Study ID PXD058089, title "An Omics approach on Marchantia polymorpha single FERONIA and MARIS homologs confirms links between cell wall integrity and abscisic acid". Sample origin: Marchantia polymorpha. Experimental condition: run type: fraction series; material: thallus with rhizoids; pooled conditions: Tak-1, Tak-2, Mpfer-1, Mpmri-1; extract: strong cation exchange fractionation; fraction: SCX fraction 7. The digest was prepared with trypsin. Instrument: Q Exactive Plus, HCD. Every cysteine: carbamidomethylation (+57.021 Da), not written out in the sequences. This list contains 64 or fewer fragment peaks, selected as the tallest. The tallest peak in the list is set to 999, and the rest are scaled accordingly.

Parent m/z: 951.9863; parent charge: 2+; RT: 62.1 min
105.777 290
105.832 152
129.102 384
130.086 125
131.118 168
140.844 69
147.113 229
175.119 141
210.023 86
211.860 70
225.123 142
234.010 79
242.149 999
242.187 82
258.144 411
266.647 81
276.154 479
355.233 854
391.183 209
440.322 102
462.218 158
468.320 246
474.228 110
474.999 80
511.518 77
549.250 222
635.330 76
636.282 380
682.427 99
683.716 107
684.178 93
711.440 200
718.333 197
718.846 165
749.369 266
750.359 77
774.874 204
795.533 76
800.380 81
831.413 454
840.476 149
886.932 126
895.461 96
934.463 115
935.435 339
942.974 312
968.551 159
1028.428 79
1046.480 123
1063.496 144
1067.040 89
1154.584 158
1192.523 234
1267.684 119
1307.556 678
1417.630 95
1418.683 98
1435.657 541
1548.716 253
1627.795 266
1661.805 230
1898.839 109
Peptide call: LQLLKDEQGELSSADEK
Reliability: confident, 99%
Other possibilities: nothing close
Modified residues: none; Calculated monoisotopic mass: 1901.9582 Da; Error: -0.1 ppm; Intensity explained: 80%; Bond coverage: 15 of 16; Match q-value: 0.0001; Measured neutral mass: 1901.958 Da; Order not fixed by the main ion series: G9-E10
Assigned peaks:
m/z 129.10: y(1)-H2O
m/z 130.09: y(1)-NH3
m/z 147.11: y(1)
m/z 225.12: b(2)-NH3
m/z 242.15: b(2)
m/z 242.19: int LK
m/z 258.14: y(2)-H2O
m/z 276.15: y(2)
m/z 355.23: b(3)
m/z 391.18: y(3)
m/z 440.32: a(4)
m/z 462.22: y(4)
m/z 468.32: b(4)
m/z 549.25: y(5)
m/z 636.28: y(6)
m/z 711.44: b(6)
m/z 718.33: y(13) 2+
m/z 749.37: y(7)
m/z 774.87: y(14) 2+
m/z 831.41: y(15) 2+
m/z 840.48: b(7)
m/z 886.93: y(16)-NH3 2+
m/z 895.46: y(16) 2+
m/z 935.44: y(9)
m/z 942.97: precursor-H2O 2+
m/z 968.55: b(8)
m/z 1046.48: y(10)-NH3
m/z 1063.50: y(10)
m/z 1154.58: b(10)
m/z 1192.52: y(11)
m/z 1267.68: b(11)
m/z 1307.56: y(12)
m/z 1417.63: y(13)-H2O
m/z 1435.66: y(13)
m/z 1548.72: y(14)
m/z 1627.80: b(15)
m/z 1661.81: y(15)